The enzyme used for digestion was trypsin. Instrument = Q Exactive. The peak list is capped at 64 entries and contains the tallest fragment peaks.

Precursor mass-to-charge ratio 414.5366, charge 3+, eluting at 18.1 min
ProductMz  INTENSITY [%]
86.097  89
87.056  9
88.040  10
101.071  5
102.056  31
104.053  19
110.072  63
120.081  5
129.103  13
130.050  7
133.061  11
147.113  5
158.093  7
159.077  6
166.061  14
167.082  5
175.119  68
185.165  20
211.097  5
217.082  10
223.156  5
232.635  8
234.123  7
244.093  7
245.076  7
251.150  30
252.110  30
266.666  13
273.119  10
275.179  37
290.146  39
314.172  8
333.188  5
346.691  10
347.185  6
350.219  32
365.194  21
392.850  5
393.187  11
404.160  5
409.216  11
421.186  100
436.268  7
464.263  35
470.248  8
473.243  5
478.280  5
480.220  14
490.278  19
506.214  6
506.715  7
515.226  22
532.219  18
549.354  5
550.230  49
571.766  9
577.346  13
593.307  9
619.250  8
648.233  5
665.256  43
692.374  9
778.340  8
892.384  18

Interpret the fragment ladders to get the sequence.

The uncharged mass of the precursor at m/z 414.5366 (3+) is 1240.588 Da.

y series (read from the C-terminus; start 19.018, water plus a proton):
y1 175.119: +156.101 = R
y2 290.146: +115.027 = D
y3 421.186: +131.040 = M
y4 550.230: +129.044 = E
y5 665.256: +115.026 = tentatively D
y6 778.340: +113.084 = L/I
y7 892.384: +114.044 = N
Beyond the last y ion, up to the whole peptide (MH+): 349.21 = a gap of unknown composition

b ions in order from the N-terminus, measured from a proton (1.007):
b 350.219: +349.212 = a gap of unknown composition
b 464.263: +114.044 = N
b 577.346: +113.083 = L/I
b 692.374: +115.028 = tentatively D

Sequence with mass gaps: [gap 349.212]NL[gap 115.028]EMDR. I and L are not distinguished.

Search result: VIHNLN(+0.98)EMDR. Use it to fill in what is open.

VIH accounts for the 349.212 gap (calc. 349.211).
N(+0.98) accounts for the 115.028 gap (calc. 115.027).
Calculated mass 1240.587 Da; observed 1240.588 Da.

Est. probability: 0.99
Annotated peaks:
86.097  imm L/I
87.056  imm N
88.040  imm D
102.056  imm E
104.053  imm M
110.072  imm H
158.093  y1-NH3
175.119  y1
185.165  a2
211.097  y3++
217.082  int. N(+0.98)E-CO
223.156  int. IH-CO
232.635  b4++
245.076  int. N(+0.98)E
251.150  int. IH
252.110  int. HN
273.119  y2-NH3
290.146  y2
346.691  b6++
350.219  b3
365.194  int. IHN
404.160  y3-NH3
421.186  y3
436.268  a4
464.263  b4
478.280  int. IHNL
480.220  int. HNLN(+0.98)
506.715  y8-NH3++
515.226  y8++
532.219  y4-H2O
549.354  a5
550.230  y4
571.766  y9++
577.346  b5
648.233  y5-NH3
665.256  y5
692.374  b6
778.340  y6
892.384  y7